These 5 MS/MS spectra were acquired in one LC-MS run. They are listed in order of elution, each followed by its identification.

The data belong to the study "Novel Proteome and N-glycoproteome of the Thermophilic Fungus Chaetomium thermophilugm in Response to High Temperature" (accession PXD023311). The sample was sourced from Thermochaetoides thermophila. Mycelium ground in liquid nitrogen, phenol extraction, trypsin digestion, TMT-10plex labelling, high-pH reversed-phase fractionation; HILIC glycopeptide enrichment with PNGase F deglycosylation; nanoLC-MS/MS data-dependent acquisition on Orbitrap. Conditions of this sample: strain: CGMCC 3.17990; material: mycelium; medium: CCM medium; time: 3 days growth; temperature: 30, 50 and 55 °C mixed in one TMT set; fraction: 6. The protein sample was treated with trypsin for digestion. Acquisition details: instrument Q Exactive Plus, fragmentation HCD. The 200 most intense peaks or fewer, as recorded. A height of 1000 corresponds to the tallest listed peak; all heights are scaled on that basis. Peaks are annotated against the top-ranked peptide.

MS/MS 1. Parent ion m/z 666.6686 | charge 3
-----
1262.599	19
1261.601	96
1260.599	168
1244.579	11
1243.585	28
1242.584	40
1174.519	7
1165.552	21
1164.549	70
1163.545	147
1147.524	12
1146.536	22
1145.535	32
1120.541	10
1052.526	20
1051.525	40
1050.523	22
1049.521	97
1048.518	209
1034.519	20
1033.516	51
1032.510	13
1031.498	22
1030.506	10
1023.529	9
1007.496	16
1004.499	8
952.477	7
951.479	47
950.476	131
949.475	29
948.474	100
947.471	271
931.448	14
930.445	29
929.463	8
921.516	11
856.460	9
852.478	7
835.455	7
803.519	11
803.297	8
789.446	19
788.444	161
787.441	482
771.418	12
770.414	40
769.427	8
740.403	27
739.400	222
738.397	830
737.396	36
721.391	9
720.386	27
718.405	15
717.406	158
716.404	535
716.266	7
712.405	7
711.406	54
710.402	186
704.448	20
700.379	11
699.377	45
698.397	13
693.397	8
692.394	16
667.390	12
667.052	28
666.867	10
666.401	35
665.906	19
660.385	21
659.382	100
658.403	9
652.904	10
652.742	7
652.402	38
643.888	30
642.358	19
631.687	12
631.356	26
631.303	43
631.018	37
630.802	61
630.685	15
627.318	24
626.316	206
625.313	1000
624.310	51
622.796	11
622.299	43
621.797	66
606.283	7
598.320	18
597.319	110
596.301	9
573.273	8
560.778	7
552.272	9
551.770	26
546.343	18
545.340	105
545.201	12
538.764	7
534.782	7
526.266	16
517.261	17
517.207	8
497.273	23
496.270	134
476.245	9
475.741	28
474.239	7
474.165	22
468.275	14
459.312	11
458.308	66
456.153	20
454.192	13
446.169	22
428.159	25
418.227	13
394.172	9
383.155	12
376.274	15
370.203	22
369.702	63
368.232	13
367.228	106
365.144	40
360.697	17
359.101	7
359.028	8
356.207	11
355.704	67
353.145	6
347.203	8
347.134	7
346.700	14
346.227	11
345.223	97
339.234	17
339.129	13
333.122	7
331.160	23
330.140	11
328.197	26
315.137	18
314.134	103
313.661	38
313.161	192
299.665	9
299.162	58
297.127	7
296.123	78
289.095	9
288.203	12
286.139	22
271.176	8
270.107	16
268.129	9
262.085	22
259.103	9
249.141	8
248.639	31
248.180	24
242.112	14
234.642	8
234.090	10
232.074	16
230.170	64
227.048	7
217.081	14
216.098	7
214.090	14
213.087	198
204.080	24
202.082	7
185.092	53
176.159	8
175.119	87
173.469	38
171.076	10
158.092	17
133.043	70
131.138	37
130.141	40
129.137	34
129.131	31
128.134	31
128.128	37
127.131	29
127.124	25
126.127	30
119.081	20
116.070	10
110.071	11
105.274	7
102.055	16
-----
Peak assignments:
175.119,y1 +R
288.203,y2 +L
345.223,y3 +G
458.308,y4 +I
545.340,y5 +S
659.382,y6 +N
716.404,y7 +G
787.441,y8 +A
947.471,y9 +C(cam)
474.239,y9^2
1048.518,y10 +T
1163.545,y11 +D
1260.599,y12 +P
630.802,y12^2
367.228,b1 +(tmt)-H
496.270,b2 +E
248.639,b2^2
625.313,b3 +E
313.161,b3^2
738.397,b4 +I
369.702,b4^2
835.455,b5 +P
418.227,b5^2
950.476,b6 +D
475.741,b6^2
1051.525,b7 +T
526.266,b7^2
606.283,b8^2 +C(cam)
158.092,y1-17
271.176,y2-17
328.197,y3-17
642.358,y6-17
698.397,y7-18
699.377,y7-17
769.427,y8-18
770.414,y8-17
929.463,y9-18
930.445,y9-17
1030.506,y10-18
1031.498,y10-17
1145.535,y11-18
573.273,y11-18^2
1242.584,y12-18
621.797,y12-18^2
720.386,b4-18
360.697,b4-18^2
1033.516,b7-18
517.261,b7-18^2
339.234,a1
468.275,a2
597.319,a3
710.402,a4
1023.529,a7
185.092,PD-28 internal
202.082,NS internal
204.080,C(cam)A-28 internal
213.087,PD internal
217.081,DT internal
232.074,C(cam)A internal
234.090,TC(cam)-28 internal
259.103,GNS internal
262.085,TC(cam) internal
289.095,C(cam)AG internal
296.123,PDT-18 internal
314.134,PDT internal
330.140,AGNS internal
333.122,TC(cam)A internal
474.165,PDTC(cam) internal
545.201,PDTC(cam)A internal
102.055,imm(E)
110.071,imm(H)
133.043,imm(C(cam))
230.170,intact tag
126.127,reporter ion
127.124,reporter ion
127.131,reporter ion
128.128,reporter ion
128.134,reporter ion
129.131,reporter ion
129.137,reporter ion
130.141,reporter ion
131.138,reporter ion
214.090,PD internal isotope
249.141,b2^2 isotope
297.127,PDT-18 internal isotope
313.661,b3^2 isotope
315.137,PDT internal isotope
346.227,y3 isotope
368.232,b1 isotope
370.203,b4^2 isotope
459.312,y4 isotope
476.245,b6^2 isotope
497.273,b2 isotope
546.343,y5 isotope
598.320,a3 isotope
622.299,y12-18^2 isotope
622.796,y12-18^2 2nd isotope
626.316,b3 isotope
627.318,b3 2nd isotope
631.303,y12^2 isotope
660.385,y6 isotope
700.379,y7-17 isotope
711.406,a4 isotope
712.405,a4 2nd isotope
717.406,y7 isotope
718.405,y7 2nd isotope
721.391,b4-18 isotope
739.400,b4 isotope
740.403,b4 2nd isotope
771.418,y8-17 isotope
788.444,y8 isotope
789.446,y8 2nd isotope
931.448,y9-17 isotope
948.474,y9 isotope
949.475,y9 2nd isotope
951.479,b6 isotope
952.477,b6 2nd isotope
1032.510,y10-17 isotope
1034.519,b7-18 isotope
1049.521,y10 isotope
1050.523,y10 2nd isotope
1052.526,b7 isotope
1146.536,y11-18 isotope
1164.549,y11 isotope
1165.552,y11 2nd isotope
1243.585,y12-18 isotope
1244.579,y12-18 2nd isotope
1261.601,y12 isotope
1262.599,y12 2nd isotope
Peptide candidates:
  (tmt)-HEEIPDTC(cam)AGNSIGLR, 99%
Error: +0.0 ppm
From protein: Nucleoporin POM152 (POM152, G0SB44)
Taxon: Chaetomium thermophilum
Precursor neutral mass: 1996.984 Da
Order not shown by the fragments: none

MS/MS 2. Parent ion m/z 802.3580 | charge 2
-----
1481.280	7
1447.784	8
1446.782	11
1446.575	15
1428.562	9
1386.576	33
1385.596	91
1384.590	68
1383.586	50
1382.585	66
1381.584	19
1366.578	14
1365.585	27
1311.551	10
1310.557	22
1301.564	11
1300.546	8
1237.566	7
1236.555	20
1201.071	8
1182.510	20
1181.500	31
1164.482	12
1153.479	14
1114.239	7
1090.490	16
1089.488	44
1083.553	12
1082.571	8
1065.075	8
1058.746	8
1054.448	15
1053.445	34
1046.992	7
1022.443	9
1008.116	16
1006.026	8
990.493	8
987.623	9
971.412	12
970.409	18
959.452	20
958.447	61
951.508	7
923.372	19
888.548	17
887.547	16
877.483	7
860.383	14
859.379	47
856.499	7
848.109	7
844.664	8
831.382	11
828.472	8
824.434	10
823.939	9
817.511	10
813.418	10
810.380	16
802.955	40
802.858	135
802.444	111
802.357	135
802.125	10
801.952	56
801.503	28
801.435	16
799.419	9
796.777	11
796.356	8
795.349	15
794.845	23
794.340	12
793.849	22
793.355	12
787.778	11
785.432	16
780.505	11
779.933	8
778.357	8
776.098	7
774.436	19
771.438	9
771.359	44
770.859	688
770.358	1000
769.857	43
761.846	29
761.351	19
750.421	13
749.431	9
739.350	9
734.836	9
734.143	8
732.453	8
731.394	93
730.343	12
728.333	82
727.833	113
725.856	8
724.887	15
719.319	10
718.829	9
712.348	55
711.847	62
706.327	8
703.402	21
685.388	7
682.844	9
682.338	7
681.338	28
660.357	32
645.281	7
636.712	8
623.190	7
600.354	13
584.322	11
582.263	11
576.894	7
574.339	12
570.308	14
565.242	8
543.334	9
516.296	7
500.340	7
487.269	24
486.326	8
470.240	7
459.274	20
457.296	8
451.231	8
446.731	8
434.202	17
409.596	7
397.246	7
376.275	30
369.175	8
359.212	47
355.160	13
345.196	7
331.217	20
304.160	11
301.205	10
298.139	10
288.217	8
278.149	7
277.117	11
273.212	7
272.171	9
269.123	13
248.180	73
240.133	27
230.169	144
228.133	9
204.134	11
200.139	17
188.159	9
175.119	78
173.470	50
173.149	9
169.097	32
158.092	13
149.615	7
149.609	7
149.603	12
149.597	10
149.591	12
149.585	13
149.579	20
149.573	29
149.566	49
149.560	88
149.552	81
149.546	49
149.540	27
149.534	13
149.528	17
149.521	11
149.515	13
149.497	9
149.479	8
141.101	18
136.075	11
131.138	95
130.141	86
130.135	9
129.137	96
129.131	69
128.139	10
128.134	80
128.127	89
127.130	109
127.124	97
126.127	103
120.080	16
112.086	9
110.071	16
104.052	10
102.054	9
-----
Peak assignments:
175.119,y1 +R
304.160,y2 +E
451.231,y3 +F
582.263,y4 +M
681.338,y5 +V
810.380,y6 +E
970.409,y7 +C(cam)
359.212,b1 +(tmt)-E
487.269,b2 +Q
794.340,b4 +M(ox)C(cam)
923.372,b5 +E
1022.443,b6 +V
1153.479,b7 +M
1300.546,b8 +F
158.092,y1-17
434.202,y3-17
565.242,y4-17
1053.445,y8-64
1181.500,y9-64
470.240,b2-17
570.308,b3-64
859.379,b5-64
958.447,b6-64
1089.488,b7-64
1236.555,b8-64
331.217,a1
459.274,a2
770.358,precursor-64^2
793.355,precursor-18^2
793.849,precursor-17^2
802.357,precursor^2
102.054,imm(E)
104.052,imm(M)
112.086,imm(R-17)
120.080,imm(F)
230.169,intact tag
126.127,reporter ion
127.124,reporter ion
127.130,reporter ion
128.127,reporter ion
128.134,reporter ion
128.139,reporter ion
129.131,reporter ion
129.137,reporter ion
130.135,reporter ion
130.141,reporter ion
131.138,reporter ion
682.338,y5 isotope
770.859,precursor-64^2 isotope
771.359,precursor-64^2 2nd isotope
802.858,precursor^2 isotope
860.383,b5-64 isotope
959.452,b6-64 isotope
971.412,y7 isotope
1054.448,y8-64 isotope
1090.490,b7-64 isotope
1182.510,y9-64 isotope
1237.566,b8-64 isotope
Peptide candidates:
  (tmt)-EQM(ox)C(cam)EVMFER, 90%
Error: -1.8 ppm
From protein: Actin-related protein 2 (CTHT_0041870, G0SAD3)
Taxon: Chaetomium thermophilum
Precursor neutral mass: 1602.701 Da
Order not shown by the fragments: none

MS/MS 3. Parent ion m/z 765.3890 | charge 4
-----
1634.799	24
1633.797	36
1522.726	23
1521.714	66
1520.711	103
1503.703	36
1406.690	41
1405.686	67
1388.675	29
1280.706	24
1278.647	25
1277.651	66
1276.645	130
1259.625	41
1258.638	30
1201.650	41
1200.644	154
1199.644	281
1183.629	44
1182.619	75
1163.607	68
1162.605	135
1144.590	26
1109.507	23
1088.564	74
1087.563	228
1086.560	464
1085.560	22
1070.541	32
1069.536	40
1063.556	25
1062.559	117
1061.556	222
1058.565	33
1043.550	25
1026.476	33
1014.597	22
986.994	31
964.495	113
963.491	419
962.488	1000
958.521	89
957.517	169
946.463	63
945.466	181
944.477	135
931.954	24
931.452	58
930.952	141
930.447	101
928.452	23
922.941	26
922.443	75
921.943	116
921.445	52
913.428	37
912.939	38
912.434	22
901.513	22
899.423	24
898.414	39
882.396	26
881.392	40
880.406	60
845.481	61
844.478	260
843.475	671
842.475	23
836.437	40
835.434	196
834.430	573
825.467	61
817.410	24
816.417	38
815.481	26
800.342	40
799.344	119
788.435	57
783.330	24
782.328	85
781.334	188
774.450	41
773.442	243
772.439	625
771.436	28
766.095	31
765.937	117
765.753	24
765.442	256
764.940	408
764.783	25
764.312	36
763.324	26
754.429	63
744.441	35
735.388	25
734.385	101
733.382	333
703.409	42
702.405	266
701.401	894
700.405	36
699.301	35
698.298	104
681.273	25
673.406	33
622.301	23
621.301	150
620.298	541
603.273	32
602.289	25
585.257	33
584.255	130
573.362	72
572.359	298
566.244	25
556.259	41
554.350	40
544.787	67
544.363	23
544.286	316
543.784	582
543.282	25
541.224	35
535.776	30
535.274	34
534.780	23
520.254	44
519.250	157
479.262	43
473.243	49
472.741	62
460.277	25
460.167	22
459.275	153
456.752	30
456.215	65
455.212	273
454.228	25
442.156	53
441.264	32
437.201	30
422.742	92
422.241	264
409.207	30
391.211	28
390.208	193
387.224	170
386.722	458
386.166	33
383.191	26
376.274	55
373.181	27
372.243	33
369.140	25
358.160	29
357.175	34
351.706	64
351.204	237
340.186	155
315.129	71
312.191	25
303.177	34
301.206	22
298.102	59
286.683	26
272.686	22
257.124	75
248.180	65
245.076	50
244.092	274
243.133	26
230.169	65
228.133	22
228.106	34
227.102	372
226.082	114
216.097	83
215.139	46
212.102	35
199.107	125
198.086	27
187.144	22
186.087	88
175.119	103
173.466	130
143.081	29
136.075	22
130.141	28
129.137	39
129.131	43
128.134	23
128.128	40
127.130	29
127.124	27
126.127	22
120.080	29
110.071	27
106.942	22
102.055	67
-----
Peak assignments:
175.119,y1 +R
303.177,y2 +Q
390.208,y3 +S
519.250,y4 +E
620.298,y5 +T
733.382,y6 +L
834.430,y7 +T
962.488,y8 +Q
1061.556,y9 +V
1162.605,y10 +T
1276.645,y11 +N
1405.686,y12 +E
1520.711,y13 +D
1633.797,y14 +I
817.410,y14^2
930.447,y16^2 +PE
986.994,y17^2 +L
301.206,b1 +(tmt)-A
372.243,b2 +A
459.275,b3 +S
572.359,b4 +I
701.401,b5 +E
772.439,b6 +A
843.475,b7 +A
957.517,b8 +N
1086.560,b9 +E
1199.644,b10 +L
373.181,y3-17
602.289,y5-18
603.273,y5-17
816.417,y7-18
409.207,y7-17^2
944.477,y8-18
945.466,y8-17
472.741,y8-18^2
1043.550,y9-18
1144.590,y10-18
1258.638,y11-18
1259.625,y11-17
921.445,y16-18^2
921.943,y16-17^2
441.264,b3-18
554.350,b4-18
754.429,b6-18
825.467,b7-18
1069.536,b9-17
1182.619,b10-17
544.363,a4
673.406,a5
744.441,a6
815.481,a7
1058.565,a9
143.081,AA internal
186.087,AN internal
187.144,TL-28 internal
198.086,NT-18 internal
199.107,PE-28 internal
215.139,TL internal
216.097,NT internal
226.082,NE-18 internal
227.102,PE internal
228.133,VQ internal
243.133,IE internal
244.092,NE internal
245.076,DE internal
257.124,AAN internal
315.129,ANE internal
340.186,ELP internal
357.175,NEL internal
358.160,EID internal
386.166,EAAN internal
454.228,NELP internal
455.212,PEID internal
460.167,DENT internal
584.255,PEIDE internal
698.298,PEIDEN internal
102.055,imm(E)
230.169,intact tag
126.127,reporter ion
127.124,reporter ion
127.130,reporter ion
128.128,reporter ion
128.134,reporter ion
129.131,reporter ion
129.137,reporter ion
130.141,reporter ion
228.106,PE internal isotope
391.211,y3 isotope
456.215,PEID internal isotope
460.277,b3 isotope
473.243,y8-18^2 isotope
520.254,y4 isotope
573.362,b4 isotope
585.257,PEIDE internal isotope
621.301,y5 isotope
622.301,y5 2nd isotope
699.301,PEIDEN internal isotope
702.405,b5 isotope
703.409,b5 2nd isotope
734.385,y6 isotope
735.388,y6 2nd isotope
773.442,b6 isotope
774.450,b6 2nd isotope
835.434,y7 isotope
836.437,y7 2nd isotope
844.478,b7 isotope
845.481,b7 2nd isotope
922.443,y16-17^2 isotope
922.941,y16-17^2 2nd isotope
930.952,y16^2 isotope
931.452,y16^2 2nd isotope
931.954,y16^2 3rd isotope
946.463,y8-17 isotope
958.521,b8 isotope
963.491,y8 isotope
964.495,y8 2nd isotope
1062.559,y9 isotope
1063.556,y9 2nd isotope
1070.541,b9-17 isotope
1087.563,b9 isotope
1088.564,b9 2nd isotope
1163.607,y10 isotope
1183.629,b10-17 isotope
1200.644,b10 isotope
1201.650,b10 2nd isotope
1277.651,y11 isotope
1278.647,y11 2nd isotope
1406.690,y12 isotope
1521.714,y13 isotope
1522.726,y13 2nd isotope
1634.799,y14 isotope
Peptide candidates:
  (tmt)-AASIEAANELPEIDENTVQTLTESQR, 99%
Error: -1.2 ppm
From protein: Mitochondrial import receptor subunit-like protein (CTHT_0062880, G0SE88)
Taxon: Chaetomium thermophilum
Precursor neutral mass: 3057.527 Da
Order not shown by the fragments: P11-E12

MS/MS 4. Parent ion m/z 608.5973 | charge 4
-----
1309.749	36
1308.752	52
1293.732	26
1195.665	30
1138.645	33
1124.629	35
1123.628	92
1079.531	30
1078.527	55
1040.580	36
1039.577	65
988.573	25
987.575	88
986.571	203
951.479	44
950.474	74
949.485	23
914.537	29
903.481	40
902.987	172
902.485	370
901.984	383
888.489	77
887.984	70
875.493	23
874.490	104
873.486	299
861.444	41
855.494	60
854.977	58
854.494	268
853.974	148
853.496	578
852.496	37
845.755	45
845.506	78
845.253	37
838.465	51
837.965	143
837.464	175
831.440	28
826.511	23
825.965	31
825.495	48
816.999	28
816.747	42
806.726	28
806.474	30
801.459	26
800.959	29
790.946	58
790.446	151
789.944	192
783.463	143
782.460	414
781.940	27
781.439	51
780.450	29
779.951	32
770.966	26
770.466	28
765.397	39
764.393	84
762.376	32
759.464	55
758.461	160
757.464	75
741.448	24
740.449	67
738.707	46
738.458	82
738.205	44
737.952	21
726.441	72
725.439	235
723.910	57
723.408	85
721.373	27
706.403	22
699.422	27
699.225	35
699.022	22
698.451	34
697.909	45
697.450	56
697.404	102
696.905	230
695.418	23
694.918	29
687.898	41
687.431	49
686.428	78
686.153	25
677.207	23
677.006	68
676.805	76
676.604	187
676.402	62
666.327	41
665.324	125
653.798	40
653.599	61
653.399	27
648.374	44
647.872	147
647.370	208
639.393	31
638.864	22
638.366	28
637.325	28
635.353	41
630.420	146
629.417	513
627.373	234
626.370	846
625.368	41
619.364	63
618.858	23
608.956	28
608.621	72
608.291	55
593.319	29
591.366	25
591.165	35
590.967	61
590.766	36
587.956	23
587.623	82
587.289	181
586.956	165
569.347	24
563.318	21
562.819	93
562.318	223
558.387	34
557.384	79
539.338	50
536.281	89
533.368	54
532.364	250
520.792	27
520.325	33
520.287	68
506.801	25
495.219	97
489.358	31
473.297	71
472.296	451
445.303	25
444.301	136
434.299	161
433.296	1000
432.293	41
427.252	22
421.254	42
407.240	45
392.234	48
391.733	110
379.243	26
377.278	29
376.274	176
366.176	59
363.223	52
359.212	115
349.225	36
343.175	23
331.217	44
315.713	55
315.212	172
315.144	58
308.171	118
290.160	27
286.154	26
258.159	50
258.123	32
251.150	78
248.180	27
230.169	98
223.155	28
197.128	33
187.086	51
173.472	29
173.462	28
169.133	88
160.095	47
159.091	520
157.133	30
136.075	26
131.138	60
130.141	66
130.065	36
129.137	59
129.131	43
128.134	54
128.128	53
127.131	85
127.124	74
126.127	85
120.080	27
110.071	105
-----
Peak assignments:
376.274,y1 +K(tmt)
433.296,y2 +G
532.364,y3 +V
629.417,y4 +P
315.212,y4^2
758.461,y5 +E
873.486,y6 +D
986.571,y7 +L
1123.628,y8 +H
562.318,y8^2
618.858,y9^2 +I
1293.732,y10 +G
647.370,y10^2
696.905,y11^2 +V
789.944,y12^2 +W
853.974,y14^2 +GA
359.212,b1 +(tmt)-E
472.296,b2 +I
569.347,b3 +P
626.370,b4 +G
725.439,b5 +V
782.460,b6 +G
853.496,b7 +A
1039.577,b8 +W
1138.645,b9 +V
1195.665,b10 +G
1308.752,b11 +I
723.408,b12^2 +H
779.951,b13^2 +L
837.464,b14^2 +D
901.984,b15^2 +E
740.449,y5-18
638.366,y10-18^2
687.898,y11-18^2
781.439,y12-17^2
331.217,a1
444.301,a2
169.133,PV-28 internal
197.128,PV internal
223.155,IH-28 internal
251.150,IH internal
258.123,AW internal
258.159,WV-28 internal
286.154,WV internal
308.171,GIH internal
315.144,GAW internal
343.175,WVG internal
366.176,HLD internal
407.240,VGIH internal
421.254,GIHL internal
495.219,HLDE internal
110.071,imm(H)
159.091,imm(W)
230.169,intact tag
126.127,reporter ion
127.124,reporter ion
127.131,reporter ion
128.128,reporter ion
128.134,reporter ion
129.131,reporter ion
129.137,reporter ion
130.141,reporter ion
131.138,reporter ion
160.095,imm(W) isotope
315.713,y4^2 isotope
377.278,y1 isotope
434.299,y2 isotope
445.303,a2 isotope
473.297,b2 isotope
533.368,y3 isotope
562.819,y8^2 isotope
563.318,y8^2 2nd isotope
627.373,b4 isotope
630.420,y4 isotope
638.864,y10-18^2 isotope
647.872,y10^2 isotope
648.374,y10^2 2nd isotope
697.404,y11^2 isotope
697.909,y11^2 2nd isotope
723.910,b12^2 isotope
726.441,b5 isotope
741.448,y5-18 isotope
759.464,y5 isotope
780.450,b13^2 isotope
781.940,y12-17^2 isotope
783.463,b6 isotope
790.446,y12^2 isotope
790.946,y12^2 2nd isotope
837.965,b14^2 isotope
838.465,b14^2 2nd isotope
854.494,b7 isotope
855.494,b7 2nd isotope
874.490,y6 isotope
875.493,y6 2nd isotope
902.485,b15^2 isotope
902.987,b15^2 2nd isotope
903.481,b15^2 3rd isotope
987.575,y7 isotope
988.573,y7 2nd isotope
1040.580,b8 isotope
1124.629,y8 isotope
1309.749,b11 isotope
Peptide candidates:
  (tmt)-EIPGVGAWVGIHLDEPVGK(tmt), 99%
Error: -3.1 ppm
From protein: CAP-Gly domain-containing protein (CTHT_0008380, G0S014)
Taxon: Chaetomium thermophilum
Precursor neutral mass: 2430.360 Da
Order not shown by the fragments: none

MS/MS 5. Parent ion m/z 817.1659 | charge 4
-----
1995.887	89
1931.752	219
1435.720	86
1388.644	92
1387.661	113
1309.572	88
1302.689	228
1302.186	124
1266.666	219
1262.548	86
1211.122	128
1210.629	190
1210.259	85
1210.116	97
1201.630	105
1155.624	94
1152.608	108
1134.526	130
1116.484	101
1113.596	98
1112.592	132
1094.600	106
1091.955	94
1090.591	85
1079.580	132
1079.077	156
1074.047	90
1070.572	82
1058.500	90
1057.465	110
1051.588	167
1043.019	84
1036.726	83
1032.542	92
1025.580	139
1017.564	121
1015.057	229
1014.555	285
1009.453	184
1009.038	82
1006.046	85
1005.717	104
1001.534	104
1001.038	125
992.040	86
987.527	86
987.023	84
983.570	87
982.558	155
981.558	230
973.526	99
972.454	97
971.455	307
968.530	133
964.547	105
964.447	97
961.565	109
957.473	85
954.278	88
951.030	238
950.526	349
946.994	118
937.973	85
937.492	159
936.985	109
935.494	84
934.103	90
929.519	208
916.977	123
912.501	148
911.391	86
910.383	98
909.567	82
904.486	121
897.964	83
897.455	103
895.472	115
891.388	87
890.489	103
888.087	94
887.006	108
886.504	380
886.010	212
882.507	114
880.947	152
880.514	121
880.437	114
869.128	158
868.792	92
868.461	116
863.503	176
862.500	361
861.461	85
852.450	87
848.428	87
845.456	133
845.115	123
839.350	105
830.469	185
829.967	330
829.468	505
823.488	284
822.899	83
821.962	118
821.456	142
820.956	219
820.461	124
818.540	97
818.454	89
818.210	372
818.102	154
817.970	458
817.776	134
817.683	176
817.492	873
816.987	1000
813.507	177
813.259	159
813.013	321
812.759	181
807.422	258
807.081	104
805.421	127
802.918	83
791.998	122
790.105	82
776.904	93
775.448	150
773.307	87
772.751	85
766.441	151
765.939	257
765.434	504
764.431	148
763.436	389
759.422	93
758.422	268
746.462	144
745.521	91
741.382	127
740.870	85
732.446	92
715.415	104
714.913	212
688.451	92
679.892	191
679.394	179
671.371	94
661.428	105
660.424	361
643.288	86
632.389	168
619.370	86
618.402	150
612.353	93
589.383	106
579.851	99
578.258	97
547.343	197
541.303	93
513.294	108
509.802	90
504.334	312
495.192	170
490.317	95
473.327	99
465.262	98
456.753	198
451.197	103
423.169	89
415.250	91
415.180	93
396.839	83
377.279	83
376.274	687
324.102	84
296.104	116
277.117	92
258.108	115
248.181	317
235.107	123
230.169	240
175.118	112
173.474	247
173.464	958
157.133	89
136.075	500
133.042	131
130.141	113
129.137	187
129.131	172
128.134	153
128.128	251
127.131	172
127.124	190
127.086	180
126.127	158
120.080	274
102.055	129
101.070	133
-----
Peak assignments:
376.274,y1 +K(tmt)
504.334,y2 +Q
632.389,y3 +Q
763.436,y4 +M
862.500,y5 +V
961.565,y6 +V
741.382,y10^2
547.343,b3 +(tmt)-FAV
660.424,b4 +L
823.488,b5 +Y
880.514,b6 +G
981.558,b7 +T
1112.592,b8 +M
1387.661,b10 +C(cam)D
1134.526,y17-17^2
1094.600,b8-18
101.070,imm(Q)
120.080,imm(F)
133.042,imm(C(cam))
136.075,imm(Y)
230.169,intact tag
126.127,reporter ion
127.124,reporter ion
127.131,reporter ion
128.128,reporter ion
128.134,reporter ion
129.131,reporter ion
129.137,reporter ion
130.141,reporter ion
377.279,y1 isotope
661.428,b4 isotope
863.503,y5 isotope
982.558,b7 isotope
983.570,b7 2nd isotope
1113.596,b8 isotope
Peptide candidates:
  (tmt)-FAVLYGTMC(cam)DILNGYDNQVVMQQK(tmt), 99%
Error: -1.3 ppm
From protein: Acetyl-CoA carboxylase-like protein (CTHT_0021690, G0S3L5)
Taxon: Chaetomium thermophilum
Precursor neutral mass: 3264.634 Da
Order not shown by the fragments: F1-V3, C9-D10, I11-G14, Y15-Q18